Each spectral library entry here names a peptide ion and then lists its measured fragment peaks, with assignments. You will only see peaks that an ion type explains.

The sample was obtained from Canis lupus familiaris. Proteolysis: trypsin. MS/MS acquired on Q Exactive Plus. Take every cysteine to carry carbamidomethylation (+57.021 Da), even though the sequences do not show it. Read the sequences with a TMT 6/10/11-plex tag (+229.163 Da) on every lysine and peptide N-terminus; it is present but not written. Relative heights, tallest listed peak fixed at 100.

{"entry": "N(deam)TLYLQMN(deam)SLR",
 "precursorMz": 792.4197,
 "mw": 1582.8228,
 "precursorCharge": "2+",
 "peak_mz": [101.071,112.087,136.076,158.092,175.119,230.170,271.175,345.196,375.234,446.250,473.234,490.261,559.329,722.391,783.410,835.478,963.543,1209.605,1239.641],
 "I": [10,6,55,11,47,100,6,75,87,7,5,16,9,15,6,8,7,10,25],
 "ann": ["immonium Q","immonium R-NH3","immonium Y","y1-NH3","y1","tag ion","y2-NH3","b1","y3","b2","y4-NH3","y4","b3","b4","p-H2O++","b5","b6","b8","y10"]}
Probability: 0.99